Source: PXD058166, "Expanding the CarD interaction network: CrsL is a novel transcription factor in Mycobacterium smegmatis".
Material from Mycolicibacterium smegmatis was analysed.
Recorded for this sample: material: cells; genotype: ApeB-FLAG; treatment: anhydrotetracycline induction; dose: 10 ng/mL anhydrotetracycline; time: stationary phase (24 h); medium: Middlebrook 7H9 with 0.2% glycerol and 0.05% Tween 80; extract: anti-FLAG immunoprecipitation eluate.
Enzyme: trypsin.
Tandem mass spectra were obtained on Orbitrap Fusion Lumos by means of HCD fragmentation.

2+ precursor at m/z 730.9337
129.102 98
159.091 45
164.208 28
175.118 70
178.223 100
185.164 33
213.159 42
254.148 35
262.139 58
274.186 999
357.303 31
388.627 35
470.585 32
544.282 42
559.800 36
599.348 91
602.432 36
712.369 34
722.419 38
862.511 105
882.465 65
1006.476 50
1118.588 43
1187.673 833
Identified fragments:
m/z 175.118: y1
m/z 274.186: y2
m/z 599.348: y5
m/z 882.465: y8
m/z 213.159: b2
m/z 862.511: b8
m/z 1187.673: b11
m/z 1118.588: y10-NH3
m/z 559.800: y10-NH3++
m/z 185.164: a2
m/z 722.419: prec-NH3++
Peptide call: VILPRPGEPLDVR
Conf.: 90%
Not ruled out: n/a
PTMs: none
Elemental formula: C66H113N19O18
Intensity explained: 79%
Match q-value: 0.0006